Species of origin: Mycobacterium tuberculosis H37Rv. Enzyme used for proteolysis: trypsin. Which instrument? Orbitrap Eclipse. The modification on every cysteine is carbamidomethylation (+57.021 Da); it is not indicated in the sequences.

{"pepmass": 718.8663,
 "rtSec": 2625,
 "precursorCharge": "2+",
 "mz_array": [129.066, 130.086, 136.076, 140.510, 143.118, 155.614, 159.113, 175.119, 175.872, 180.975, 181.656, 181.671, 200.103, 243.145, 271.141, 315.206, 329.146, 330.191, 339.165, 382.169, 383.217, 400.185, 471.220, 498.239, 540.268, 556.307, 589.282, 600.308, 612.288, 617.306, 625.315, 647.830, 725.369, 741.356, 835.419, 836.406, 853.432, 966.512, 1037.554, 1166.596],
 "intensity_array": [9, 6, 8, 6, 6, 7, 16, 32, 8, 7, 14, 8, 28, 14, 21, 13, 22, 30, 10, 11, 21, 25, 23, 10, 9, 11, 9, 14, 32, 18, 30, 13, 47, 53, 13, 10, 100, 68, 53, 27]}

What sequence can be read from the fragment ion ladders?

Precursor neutral mass is 1435.718 Da (m/z 718.8663, charge state 2+).

We read the y series from the C-terminus, starting from water plus a proton (19.018):
y1 175.119: +156.101 = R
y3 383.217: +208.098 = a gap, perhaps A + H
y4 498.239: +115.022 = D
y5 612.288: +114.049 = N
y6 725.369: +113.081 = L/I
y7 853.432: +128.063 = Q
y8 966.512: +113.080 = L/I
y9 1037.554: +71.042 = A
y10 1166.596: +129.042 = E
Whole peptide (MH+) minus the last y ion: 270.13 = a gap, perhaps N + R

Series: b; read from: N-terminus; start: a proton (1.007):
b 200.103: +199.096 = a gap, perhaps A + Q
b 271.141: +71.038 = A
b 400.185: +129.044 = E
b 471.220: +71.035 = A

Reading, N- to C-terminus: <gap 199.096>AEALQLND<gap 208.098>R (unresolved stretches are given as masses). L stands for leucine or isoleucine, which have the same mass.

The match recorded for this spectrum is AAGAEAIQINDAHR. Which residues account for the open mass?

199.096 Da is AAG, whose residues add up to 199.096.
208.098 Da is AH, whose residues add up to 208.096.
Peptide mass: 1435.717 Da (calculated).

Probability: 0.99
Peak identities: 175.119 y1 | 383.217 y3 | 498.239 y4 | 612.288 y5 | 725.369 y6 | 853.432 y7 | 966.512 y8 | 1037.554 y9 | 1166.596 y10 | 647.830 y12^2 | 200.103 b3 | 271.141 b4 | 400.185 b5 | 471.220 b6 | 835.419 y7-H2O | 836.406 y7-NH3 | 382.169 b5-H2O | 243.145 a4 | 129.066 int(AG) | 329.146 int(AGAE)